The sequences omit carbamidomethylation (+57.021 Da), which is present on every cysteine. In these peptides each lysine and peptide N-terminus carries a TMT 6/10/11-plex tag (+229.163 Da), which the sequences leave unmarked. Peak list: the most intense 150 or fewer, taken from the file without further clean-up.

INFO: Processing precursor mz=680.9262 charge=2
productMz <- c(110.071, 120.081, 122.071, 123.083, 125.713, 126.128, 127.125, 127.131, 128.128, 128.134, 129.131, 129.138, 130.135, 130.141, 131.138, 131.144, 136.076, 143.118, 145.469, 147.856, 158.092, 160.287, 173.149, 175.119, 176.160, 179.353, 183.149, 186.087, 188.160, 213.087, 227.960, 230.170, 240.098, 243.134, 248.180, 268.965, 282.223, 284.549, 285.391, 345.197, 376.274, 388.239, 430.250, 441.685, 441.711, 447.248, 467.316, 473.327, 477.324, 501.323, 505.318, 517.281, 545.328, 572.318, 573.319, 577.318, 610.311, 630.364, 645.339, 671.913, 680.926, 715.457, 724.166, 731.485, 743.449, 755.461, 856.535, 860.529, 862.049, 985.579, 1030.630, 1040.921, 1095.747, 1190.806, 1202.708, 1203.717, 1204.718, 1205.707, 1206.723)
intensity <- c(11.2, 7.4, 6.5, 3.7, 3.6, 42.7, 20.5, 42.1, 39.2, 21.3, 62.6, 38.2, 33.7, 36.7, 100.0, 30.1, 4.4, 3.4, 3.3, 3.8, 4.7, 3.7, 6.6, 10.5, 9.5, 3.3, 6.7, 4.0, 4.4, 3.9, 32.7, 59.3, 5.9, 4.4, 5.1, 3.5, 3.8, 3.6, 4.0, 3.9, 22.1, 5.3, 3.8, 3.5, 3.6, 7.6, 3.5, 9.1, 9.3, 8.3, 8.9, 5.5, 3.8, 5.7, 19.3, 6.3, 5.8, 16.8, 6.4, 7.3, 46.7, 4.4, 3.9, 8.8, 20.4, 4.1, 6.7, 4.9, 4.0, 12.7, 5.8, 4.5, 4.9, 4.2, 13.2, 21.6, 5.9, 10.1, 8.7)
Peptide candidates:
1. TGLELLEK - 0.98
Elemental formula: C56[13C]8H111N11[15N]2O18; Calculated monoisotopic mass: 1359.8379 Da; Explained intensity: 68%; Backbone bonds with an ion: 7 of 7; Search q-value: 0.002; Protein: Protein nessun dorma (nesd, Q9VIP0); Protein's organism: Drosophila melanogaster; Order not shown by the fragments: none
Labelled peaks: 126.128 reporter ion, 127.125 reporter ion, 127.131 reporter ion, 128.128 reporter ion, 128.134 reporter ion, 129.131 reporter ion, 129.138 reporter ion, 130.135 reporter ion, 130.141 reporter ion, 131.138 reporter ion, 131.144 reporter ion, 230.170 tag ion, 376.274 y1, 388.239 b2, 473.327 a3, 501.323 b3, 505.318 y2, 630.364 b4, 671.913 precursor-H2O(2+), 680.926 precursor(2+), 715.457 a5, 731.485 y4, 743.449 b5, 856.535 b6, 860.529 y5, 985.579 b7, 1030.630 y7

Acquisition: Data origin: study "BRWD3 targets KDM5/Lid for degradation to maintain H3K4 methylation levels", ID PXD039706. The sample was sourced from Drosophila melanogaster. Experimental condition: material: embryos; time: 18-24 h after egg laying; extract: anti-HA immunoprecipitation; mixed conditions: BRWD3-HA IP and Oregon-R control IP, 3 replicates each. The proteins had been digested by trypsin. The mass spectrometer used was Orbitrap Fusion, with HCD as the fragmentation method.